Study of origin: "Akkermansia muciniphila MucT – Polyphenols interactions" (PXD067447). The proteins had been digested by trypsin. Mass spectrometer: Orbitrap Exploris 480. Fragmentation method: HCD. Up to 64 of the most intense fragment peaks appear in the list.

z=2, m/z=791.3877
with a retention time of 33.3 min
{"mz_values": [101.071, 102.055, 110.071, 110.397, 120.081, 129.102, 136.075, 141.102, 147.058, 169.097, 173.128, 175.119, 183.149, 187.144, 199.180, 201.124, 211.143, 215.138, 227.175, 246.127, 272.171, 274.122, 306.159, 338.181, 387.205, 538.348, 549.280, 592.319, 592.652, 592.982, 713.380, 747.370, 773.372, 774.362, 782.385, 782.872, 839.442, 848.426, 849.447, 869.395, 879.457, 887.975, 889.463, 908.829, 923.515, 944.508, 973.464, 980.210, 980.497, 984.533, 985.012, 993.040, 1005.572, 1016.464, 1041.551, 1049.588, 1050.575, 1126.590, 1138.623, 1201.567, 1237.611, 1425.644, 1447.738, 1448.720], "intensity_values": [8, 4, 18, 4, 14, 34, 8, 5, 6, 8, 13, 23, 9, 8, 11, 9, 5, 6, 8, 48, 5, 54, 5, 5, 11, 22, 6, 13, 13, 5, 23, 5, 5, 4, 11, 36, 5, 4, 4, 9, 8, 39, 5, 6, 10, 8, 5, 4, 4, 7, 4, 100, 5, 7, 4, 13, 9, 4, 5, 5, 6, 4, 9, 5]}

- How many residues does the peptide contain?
  Residues: 12.

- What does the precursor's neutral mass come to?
  1580.761 Da, the result of (m/z minus 1.00728) times 2.

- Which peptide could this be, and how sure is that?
  RSHVEMEFPFFR (confidence 0.99)

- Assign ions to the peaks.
  102.055  imm. E
110.071  imm. H
120.081  imm. F
175.119  y1
549.280  y4-NH3
713.380  y5
782.385  precursor-H2O²⁺
782.872  precursor-NH3²⁺
869.395  b7
973.464  y7
1016.464  b8
1201.567  y9
1425.644  y11

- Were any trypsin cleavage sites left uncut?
  1 (after R1).

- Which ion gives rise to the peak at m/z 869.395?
  m/z 869.395 is identified as b7, representing the first 7 residues (RSHVEME), charge 1+.